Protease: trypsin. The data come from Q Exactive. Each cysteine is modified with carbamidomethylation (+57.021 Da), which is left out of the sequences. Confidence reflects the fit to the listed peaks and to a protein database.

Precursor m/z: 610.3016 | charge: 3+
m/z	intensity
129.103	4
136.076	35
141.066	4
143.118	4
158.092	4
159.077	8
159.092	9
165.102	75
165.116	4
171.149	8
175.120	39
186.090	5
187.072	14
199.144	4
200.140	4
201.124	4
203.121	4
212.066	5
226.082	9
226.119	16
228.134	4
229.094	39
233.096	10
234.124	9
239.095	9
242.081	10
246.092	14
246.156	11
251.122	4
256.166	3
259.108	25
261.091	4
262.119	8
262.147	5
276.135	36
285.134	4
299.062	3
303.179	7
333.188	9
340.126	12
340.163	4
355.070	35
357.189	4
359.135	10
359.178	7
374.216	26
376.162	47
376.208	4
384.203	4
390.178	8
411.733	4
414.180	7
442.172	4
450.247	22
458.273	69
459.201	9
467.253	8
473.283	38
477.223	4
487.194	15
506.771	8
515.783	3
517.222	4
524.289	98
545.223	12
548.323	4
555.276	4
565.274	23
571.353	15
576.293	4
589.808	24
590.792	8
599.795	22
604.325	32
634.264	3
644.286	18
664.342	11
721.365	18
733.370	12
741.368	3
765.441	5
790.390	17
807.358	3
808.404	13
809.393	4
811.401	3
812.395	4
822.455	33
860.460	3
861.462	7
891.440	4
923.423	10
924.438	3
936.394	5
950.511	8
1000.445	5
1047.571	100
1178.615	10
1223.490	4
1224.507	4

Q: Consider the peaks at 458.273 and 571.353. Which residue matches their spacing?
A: Between the peaks lies a gap of 113.080, matching leucine or isoleucine (L/I), for which the residue mass is 113.084.

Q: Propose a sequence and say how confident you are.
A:
  FQNNFMPQGGHLPVSR (99%)

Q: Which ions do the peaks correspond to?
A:
mz,ion
158.092,y1-NH3
175.120,y1
259.108,b2-NH3
276.135,b2
340.163,int PQGG
374.216,y7-H2O++
376.162,int NNF
390.178,b3
411.733,y8++
414.180,int MPQG
458.273,y4
467.253,y9-NH3++
477.223,int PQGGH
487.194,b4-NH3
524.289,y10++
571.353,y5
589.808,y11++
634.264,b5-NH3
765.441,y7
822.455,y8
950.511,y9
1047.571,y10
1178.615,y11
Apparently also in the isolation window: MEFHVYETGEMVQAR/3 at m/z 609.61, with y2 246.156, b2 261.091, y4 473.283, y5 604.325, b5 644.286, y6 733.370, y7 790.390, y8 891.440, b7 936.394